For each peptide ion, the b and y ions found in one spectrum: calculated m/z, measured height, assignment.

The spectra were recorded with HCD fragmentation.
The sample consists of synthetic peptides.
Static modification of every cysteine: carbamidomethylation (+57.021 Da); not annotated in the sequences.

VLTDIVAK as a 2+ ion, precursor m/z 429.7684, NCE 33
147.113 89 y1
213.160 64 b2
218.150 62 y2
317.218 48 y3
429.234 26 b4
430.302 26 y4
545.329 15 y5
646.377 100 y6
759.461 27 y7

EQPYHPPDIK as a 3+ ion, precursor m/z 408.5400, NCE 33
147.113 62 y1
258.108 6 b2
260.197 76 y2
285.168 4 y5++
353.698 6 y6++
375.224 6 y3
425.198 7 b7++
435.229 3 y7++
472.277 26 y4
483.756 2 y8++
569.329 100 y5
706.388 11 y6
869.452 3 y7

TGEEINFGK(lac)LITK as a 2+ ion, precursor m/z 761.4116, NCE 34
147.113 27 y1
159.076 58 b2
248.160 45 y2
288.119 62 b3
361.245 27 y3
417.162 66 b4
474.329 39 y4
530.246 9 b5
674.445 10 y5
731.466 74 y6
878.535 50 y7
992.578 100 y8
1105.662 35 y9
1234.704 24 y10